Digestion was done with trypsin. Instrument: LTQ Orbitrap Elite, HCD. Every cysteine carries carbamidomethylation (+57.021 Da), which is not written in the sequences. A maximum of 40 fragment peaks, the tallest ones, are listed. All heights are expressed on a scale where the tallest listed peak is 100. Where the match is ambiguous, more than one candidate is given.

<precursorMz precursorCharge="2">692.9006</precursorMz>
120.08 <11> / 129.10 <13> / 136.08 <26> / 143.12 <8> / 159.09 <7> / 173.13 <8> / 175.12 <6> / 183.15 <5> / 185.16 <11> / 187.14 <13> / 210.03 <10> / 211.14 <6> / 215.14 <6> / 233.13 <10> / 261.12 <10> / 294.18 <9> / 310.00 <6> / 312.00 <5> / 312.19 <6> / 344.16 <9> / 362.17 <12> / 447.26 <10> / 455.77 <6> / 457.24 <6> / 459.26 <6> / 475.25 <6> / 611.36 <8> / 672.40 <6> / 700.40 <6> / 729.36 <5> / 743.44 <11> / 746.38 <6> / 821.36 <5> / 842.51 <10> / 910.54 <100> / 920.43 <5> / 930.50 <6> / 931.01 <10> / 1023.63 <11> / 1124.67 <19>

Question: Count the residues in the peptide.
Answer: Number of residues: 13.

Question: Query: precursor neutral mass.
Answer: The expression (m/z − 1.00728) × 2 evaluates to 1383.787 Da.

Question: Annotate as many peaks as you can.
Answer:
mz,ion
175.12,y1 +R
459.26,y5
700.40,y7 +QI
910.54,y9 +PI
455.77,y9^2
1023.63,y10 +L
1124.67,y11 +T
611.36,y12^2 +P
261.12,b2 +YP
362.17,b3 +T
475.25,b4 +L
447.26,y9-NH3^2
344.16,b3-H2O
457.24,b4-H2O
233.13,a2
183.15,internal LP-CO
187.14,internal TL-CO
211.14,internal LP
215.14,internal TL
294.18,internal PTL-H2O
312.19,internal PTL
136.08,imm. Y

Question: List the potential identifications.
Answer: YPTLPIQIGGGIR
Estimated probability: 0.99

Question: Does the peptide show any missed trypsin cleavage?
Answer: No.

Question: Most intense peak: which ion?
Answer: You are looking at y9 at m/z 910.54, which corresponds to the last 9 residues (PIQIGGGIR), charge 1+.

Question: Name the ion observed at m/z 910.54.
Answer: The signal at m/z 910.54 corresponds to y9, namely the last 9 residues (PIQIGGGIR), charge 1+.